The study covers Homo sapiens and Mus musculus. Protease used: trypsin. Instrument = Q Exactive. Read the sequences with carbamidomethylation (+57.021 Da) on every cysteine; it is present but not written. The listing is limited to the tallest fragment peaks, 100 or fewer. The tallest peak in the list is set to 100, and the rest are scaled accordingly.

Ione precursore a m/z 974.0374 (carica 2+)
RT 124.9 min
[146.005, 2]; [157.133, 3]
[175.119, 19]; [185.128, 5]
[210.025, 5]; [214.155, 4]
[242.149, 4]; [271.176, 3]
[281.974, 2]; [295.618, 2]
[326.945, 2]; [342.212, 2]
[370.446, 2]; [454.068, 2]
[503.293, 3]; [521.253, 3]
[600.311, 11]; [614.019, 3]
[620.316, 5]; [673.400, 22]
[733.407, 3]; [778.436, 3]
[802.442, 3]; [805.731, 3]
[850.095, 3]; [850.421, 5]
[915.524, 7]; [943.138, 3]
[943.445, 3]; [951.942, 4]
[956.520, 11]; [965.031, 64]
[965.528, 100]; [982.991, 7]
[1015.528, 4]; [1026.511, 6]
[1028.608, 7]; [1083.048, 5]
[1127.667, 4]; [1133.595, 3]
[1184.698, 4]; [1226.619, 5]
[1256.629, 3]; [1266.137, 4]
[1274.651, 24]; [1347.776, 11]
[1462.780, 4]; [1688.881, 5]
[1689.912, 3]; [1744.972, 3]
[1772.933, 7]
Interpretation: QISRDYGVLLEGSGLALR - very strong, 99%
Chemical formula: C85H143N25O27
Share of listed intensity explained: 75%
Observed mass: 1946.060 Da
Order not fixed by the main ion series: Q1-I2, S3-R4, G12-L17
Ion assignments: precursor-NH3++ 965.528 | precursor-H2O++ 965.031 | b11 1274.651 | y7 673.400 | y1 175.119 | y13 1347.776 | b5 600.311 | b17 1772.933 | y10 1028.608 | y9 915.524 | int. LA 185.128 | y16-NH3 1688.881 | y11 1127.667 | b2 242.149 | a2 214.155 | y14 1462.780 | y12 1184.698 | b9-NH3 1015.528 | y8 802.442 | int. LA-CO 157.133 | y2-NH3 271.176 | y3-NH3 342.212